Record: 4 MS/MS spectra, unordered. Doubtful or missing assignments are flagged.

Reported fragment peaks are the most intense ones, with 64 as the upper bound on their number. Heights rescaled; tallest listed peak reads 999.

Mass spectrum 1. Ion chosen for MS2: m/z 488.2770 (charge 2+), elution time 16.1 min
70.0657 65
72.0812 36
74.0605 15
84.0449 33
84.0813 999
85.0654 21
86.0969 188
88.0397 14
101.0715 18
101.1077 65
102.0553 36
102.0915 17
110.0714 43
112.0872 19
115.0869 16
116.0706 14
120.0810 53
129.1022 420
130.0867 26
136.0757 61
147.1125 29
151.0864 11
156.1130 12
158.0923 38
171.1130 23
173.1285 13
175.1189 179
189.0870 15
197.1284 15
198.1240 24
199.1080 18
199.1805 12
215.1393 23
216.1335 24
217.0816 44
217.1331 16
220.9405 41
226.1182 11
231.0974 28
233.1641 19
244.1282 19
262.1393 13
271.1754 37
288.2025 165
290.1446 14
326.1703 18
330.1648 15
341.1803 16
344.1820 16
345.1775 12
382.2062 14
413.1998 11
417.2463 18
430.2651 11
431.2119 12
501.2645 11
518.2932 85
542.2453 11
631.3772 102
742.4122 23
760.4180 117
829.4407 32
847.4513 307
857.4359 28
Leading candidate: KSELENKK
Confidence: favoured
Alternative assignments: none
Fragment assignments:
70.0657 65 ?
72.0812 36 ?
74.0605 15 ?
84.0449 33 immonium E-H2O
84.0813 999 immonium K-NH3
85.0654 21 ?
86.0969 188 immonium L/I
88.0397 14 ?
101.0715 18 ?
101.1077 65 a1
102.0553 36 immonium E
102.0915 17 ?
110.0714 43 ?
112.0872 19 ?
115.0869 16 ?
116.0706 14 ?
120.0810 53 ?
129.1022 420 y1-H2O
130.0867 26 y1-NH3
136.0757 61 ?
147.1125 29 y1
151.0864 11 ?
156.1130 12 ?
158.0923 38 ?
171.1130 23 ?
173.1285 13 ?
175.1189 179 ?
189.0870 15 ?
197.1284 15 ?
198.1240 24 b2-H2O
199.1080 18 b2-NH3
199.1805 12 ?
215.1393 23 ?
216.1335 24 b2
217.0816 44 ?
217.1331 16 ?
220.9405 41 ?
226.1182 11 ?
231.0974 28 ?
233.1641 19 ?
244.1282 19 ?
262.1393 13 ?
271.1754 37 ?
288.2025 165 ?
290.1446 14 ?
326.1703 18 ?
330.1648 15 SEL internal
341.1803 16 ?
344.1820 16 ?
345.1775 12 b3
382.2062 14 ?
413.1998 11 ?
417.2463 18 ?
430.2651 11 ?
431.2119 12 ?
501.2645 11 y4-NH3
518.2932 85 y4
542.2453 11 ?
631.3772 102 y5
742.4122 23 y6-H2O
760.4180 117 y6
829.4407 32 b7
847.4513 307 y7
857.4359 28 ?

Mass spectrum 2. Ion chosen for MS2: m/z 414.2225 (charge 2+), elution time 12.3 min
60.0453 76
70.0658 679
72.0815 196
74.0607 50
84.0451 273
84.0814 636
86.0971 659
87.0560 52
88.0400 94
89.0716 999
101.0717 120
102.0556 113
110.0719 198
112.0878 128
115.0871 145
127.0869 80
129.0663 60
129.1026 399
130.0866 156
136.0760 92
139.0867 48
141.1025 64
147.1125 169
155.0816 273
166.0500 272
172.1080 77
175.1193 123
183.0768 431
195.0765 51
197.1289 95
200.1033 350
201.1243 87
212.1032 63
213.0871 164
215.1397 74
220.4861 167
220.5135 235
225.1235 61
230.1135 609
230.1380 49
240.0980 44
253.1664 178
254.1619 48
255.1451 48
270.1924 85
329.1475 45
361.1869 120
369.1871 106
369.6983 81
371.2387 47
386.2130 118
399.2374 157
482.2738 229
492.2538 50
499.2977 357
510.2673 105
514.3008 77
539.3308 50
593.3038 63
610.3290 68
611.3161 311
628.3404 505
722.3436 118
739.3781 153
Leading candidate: QAELNPR
Confidence: probable
Alternative assignments: AQELNPR [outside chance]
Fragment assignments for the leading candidate:
60.0453 76 ?
70.0658 679 immonium P
72.0815 196 ?
74.0607 50 ?
84.0451 273 immonium E-H2O
84.0814 636 ?
86.0971 659 immonium L/I
87.0560 52 immonium N
88.0400 94 ?
89.0716 999 ?
101.0717 120 a1
102.0556 113 immonium E
110.0719 198 ?
112.0878 128 immonium R-NH3
115.0871 145 ?
127.0869 80 ?
129.0663 60 ?
129.1026 399 ?
130.0866 156 ?
136.0760 92 ?
139.0867 48 ?
141.1025 64 ?
147.1125 169 ?
155.0816 273 ?
166.0500 272 ?
172.1080 77 a2
175.1193 123 y1
183.0768 431 b2-NH3
195.0765 51 ?
197.1289 95 ?
200.1033 350 b2
201.1243 87 ?
212.1032 63 ?
213.0871 164 ?
215.1397 74 ?
220.4861 167 ?
220.5135 235 ?
225.1235 61 ?
230.1135 609 ?
230.1380 49 ?
240.0980 44 ?
253.1664 178 ?
254.1619 48 y2-H2O
255.1451 48 y2-NH3
270.1924 85 ?
329.1475 45 b3
361.1869 120 ?
369.1871 106 y3-NH3
369.6983 81 ?
371.2387 47 ?
386.2130 118 y3
399.2374 157 ?
482.2738 229 y4-NH3
492.2538 50 ?
499.2977 357 y4
510.2673 105 ?
514.3008 77 ?
539.3308 50 ?
593.3038 63 ?
610.3290 68 y5-H2O
611.3161 311 y5-NH3
628.3404 505 y5
722.3436 118 ?
739.3781 153 ?

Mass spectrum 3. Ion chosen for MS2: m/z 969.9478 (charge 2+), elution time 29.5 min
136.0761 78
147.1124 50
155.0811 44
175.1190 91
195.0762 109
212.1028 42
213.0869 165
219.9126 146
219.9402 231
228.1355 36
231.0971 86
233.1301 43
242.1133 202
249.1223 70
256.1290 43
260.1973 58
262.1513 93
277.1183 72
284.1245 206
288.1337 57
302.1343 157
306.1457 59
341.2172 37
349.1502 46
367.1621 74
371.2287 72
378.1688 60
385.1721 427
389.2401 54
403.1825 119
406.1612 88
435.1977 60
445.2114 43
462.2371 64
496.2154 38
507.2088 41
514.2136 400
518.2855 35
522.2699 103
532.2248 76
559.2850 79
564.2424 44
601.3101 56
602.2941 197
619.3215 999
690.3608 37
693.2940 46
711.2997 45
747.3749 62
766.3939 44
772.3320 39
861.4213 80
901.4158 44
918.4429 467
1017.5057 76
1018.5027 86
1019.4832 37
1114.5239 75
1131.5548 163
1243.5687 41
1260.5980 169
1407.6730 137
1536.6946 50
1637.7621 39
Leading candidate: (ac)-TSATEFENVGNQPPYSR
Confidence: secure
Alternative assignments: none
Fragment assignments:
136.0761 78 immonium Y
147.1124 50 ?
155.0811 44 ?
175.1190 91 y1
195.0762 109 ?
212.1028 42 ?
213.0869 165 b2-H2O
219.9126 146 ?
219.9402 231 ?
228.1355 36 ?
231.0971 86 b2
233.1301 43 ?
242.1133 202 ?
249.1223 70 EF-CO internal
256.1290 43 ?
260.1973 58 ?
262.1513 93 y2
277.1183 72 EF internal
284.1245 206 b3-H2O
288.1337 57 ?
302.1343 157 b3
306.1457 59 ?
341.2172 37 ?
349.1502 46 ?
367.1621 74 ?
371.2287 72 ?
378.1688 60 TEF internal
385.1721 427 b4-H2O
389.2401 54 ?
403.1825 119 b4
406.1612 88 EFE internal
435.1977 60 ?
445.2114 43 PPYS internal
462.2371 64 ?
496.2154 38 ?
507.2088 41 TEFE internal
514.2136 400 b5-H2O
518.2855 35 ?
522.2699 103 y4
532.2248 76 b5
559.2850 79 ?
564.2424 44 ?
601.3101 56 y5-H2O
602.2941 197 y5-NH3
619.3215 999 y5
690.3608 37 ?
693.2940 46 ?
711.2997 45 ?
747.3749 62 y6
766.3939 44 ?
772.3320 39 ?
861.4213 80 y7
901.4158 44 y8-NH3
918.4429 467 y8
1017.5057 76 y9
1018.5027 86 y9 13C
1019.4832 37 ?
1114.5239 75 y10-NH3
1131.5548 163 y10
1243.5687 41 y11-NH3
1260.5980 169 y11
1407.6730 137 y12
1536.6946 50 y13
1637.7621 39 y14

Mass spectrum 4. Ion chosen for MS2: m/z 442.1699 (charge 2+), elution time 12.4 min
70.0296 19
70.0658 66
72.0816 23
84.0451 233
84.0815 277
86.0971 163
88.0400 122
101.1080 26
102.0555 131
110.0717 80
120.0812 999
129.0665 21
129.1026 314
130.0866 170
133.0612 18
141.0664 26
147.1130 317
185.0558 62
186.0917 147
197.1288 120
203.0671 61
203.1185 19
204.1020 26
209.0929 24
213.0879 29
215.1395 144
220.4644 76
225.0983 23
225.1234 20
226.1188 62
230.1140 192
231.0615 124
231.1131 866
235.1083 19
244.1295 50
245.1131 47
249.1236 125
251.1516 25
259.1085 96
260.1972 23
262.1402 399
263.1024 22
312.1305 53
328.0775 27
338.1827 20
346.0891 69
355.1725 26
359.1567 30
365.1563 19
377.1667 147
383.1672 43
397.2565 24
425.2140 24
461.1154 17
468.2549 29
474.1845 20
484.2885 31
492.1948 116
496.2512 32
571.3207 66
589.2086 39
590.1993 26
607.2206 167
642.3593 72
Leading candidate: FDEDDDK
Confidence: favoured
Alternative assignments: none
Fragment assignments:
70.0296 19 ?
70.0658 66 ?
72.0816 23 ?
84.0451 233 immonium E-H2O
84.0815 277 immonium K-NH3
86.0971 163 ?
88.0400 122 immonium D
101.1080 26 immonium K
102.0555 131 immonium E
110.0717 80 ?
120.0812 999 immonium F
129.0665 21 ?
129.1026 314 y1-H2O
130.0866 170 y1-NH3
133.0612 18 ?
141.0664 26 ?
147.1130 317 y1
185.0558 62 ?
186.0917 147 ?
197.1288 120 ?
203.0671 61 ?
203.1185 19 ?
204.1020 26 ?
209.0929 24 ?
213.0879 29 ?
215.1395 144 ?
220.4644 76 ?
225.0983 23 ?
225.1234 20 ?
226.1188 62 ?
230.1140 192 ?
231.0615 124 ?
231.1131 866 ?
235.1083 19 a2
244.1295 50 y2-H2O
245.1131 47 y2-NH3
249.1236 125 ?
251.1516 25 ?
259.1085 96 ?
260.1972 23 ?
262.1402 399 y2
263.1024 22 b2
312.1305 53 ?
328.0775 27 ?
338.1827 20 ?
346.0891 69 DDD internal
355.1725 26 ?
359.1567 30 y3-H2O
365.1563 19 ?
377.1667 147 y3
383.1672 43 ?
397.2565 24 ?
425.2140 24 ?
461.1154 17 ?
468.2549 29 ?
474.1845 20 y4-H2O
484.2885 31 ?
492.1948 116 y4
496.2512 32 ?
571.3207 66 ?
589.2086 39 ?
590.1993 26 ?
607.2206 167 ?
642.3593 72 ?

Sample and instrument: The digestion used trypsin. Peptides were fragmented with HCD and the spectra were recorded on Q Exactive HF.